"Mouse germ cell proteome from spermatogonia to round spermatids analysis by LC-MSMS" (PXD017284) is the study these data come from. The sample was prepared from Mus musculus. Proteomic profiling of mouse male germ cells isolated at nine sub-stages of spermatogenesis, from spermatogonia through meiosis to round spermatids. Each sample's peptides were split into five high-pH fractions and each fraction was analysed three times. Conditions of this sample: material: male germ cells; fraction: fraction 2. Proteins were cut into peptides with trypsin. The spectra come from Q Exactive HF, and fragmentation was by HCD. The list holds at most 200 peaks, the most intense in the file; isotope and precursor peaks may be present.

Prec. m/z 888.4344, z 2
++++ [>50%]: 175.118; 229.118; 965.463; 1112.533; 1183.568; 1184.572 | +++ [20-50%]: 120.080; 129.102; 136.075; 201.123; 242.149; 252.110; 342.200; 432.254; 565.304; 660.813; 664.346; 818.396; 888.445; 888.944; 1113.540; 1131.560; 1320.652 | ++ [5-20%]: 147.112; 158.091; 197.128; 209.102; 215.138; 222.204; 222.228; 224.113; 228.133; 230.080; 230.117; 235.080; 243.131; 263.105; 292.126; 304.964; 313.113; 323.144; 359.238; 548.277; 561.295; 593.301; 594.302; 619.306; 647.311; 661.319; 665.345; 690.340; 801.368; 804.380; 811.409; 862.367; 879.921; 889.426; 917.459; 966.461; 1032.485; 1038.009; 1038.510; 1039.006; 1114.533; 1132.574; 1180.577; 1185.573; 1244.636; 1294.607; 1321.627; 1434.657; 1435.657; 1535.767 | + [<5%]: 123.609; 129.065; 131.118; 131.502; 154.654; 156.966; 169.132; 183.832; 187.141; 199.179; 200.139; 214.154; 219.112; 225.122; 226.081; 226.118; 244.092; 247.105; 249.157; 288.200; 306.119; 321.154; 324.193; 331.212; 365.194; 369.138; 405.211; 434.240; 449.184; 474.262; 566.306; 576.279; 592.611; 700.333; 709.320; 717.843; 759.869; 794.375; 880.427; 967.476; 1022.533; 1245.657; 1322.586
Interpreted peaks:
* 175.118 = y(1)
* 331.212 = y(3)
* 432.254 = y(4)
* 561.295 = y(5)
* 690.340 = y(6)
* 818.396 = y(7)
* 965.463 = y(8)
* 1112.533 = y(9)
* 1183.568 = y(10)
* 660.813 = y(11)++
* 1434.657 = y(12)
* 717.843 = y(12)++
* 229.118 = b(2)
* 342.200 = b(3)
* 593.301 = b(5)
* 664.346 = b(6)
* 811.409 = b(7)
* 801.368 = b(14)++
* 158.091 = y(1)-NH3
* 709.320 = y(12)-NH3++
* 324.193 = b(3)-H2O
* 576.279 = b(5)-NH3
* 647.311 = b(6)-NH3
* 794.375 = b(7)-NH3
* 201.123 = a(2)
* 565.304 = a(5)
* 879.921 = precursor-NH3++
* 200.139 = internal LN-CO
* 209.102 = internal HA
* 219.112 = internal AF
* 224.113 = internal NH-CO
* 228.133 = internal LN
* 252.110 = internal NH
* 323.144 = internal NHA
* 365.194 = internal LNH
* 120.080 = immonium F
* 566.306 = a(5) iso1
* 594.302 = b(5) iso1
* 661.319 = y(11)++ iso1
* 665.345 = b(6) iso1
* 880.427 = precursor-NH3++ iso1
* 966.461 = y(8) iso1
* 1113.540 = y(9) iso1
* 1184.572 = y(10) iso1
* 1185.573 = y(10) iso2
* 1435.657 = y(12) iso1
Peptide candidates:
#1 DLLNHAFFQEETGVR 0.99
Elemental formula: C79H118N22O25
Precursor mass error: -5.4 ppm
Bond coverage: 12 of 14
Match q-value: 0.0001
Protein's organism: Mus musculus
Observed mass: 1774.854 Da
Residues whose order the peaks leave open: D1-L2, G13-V14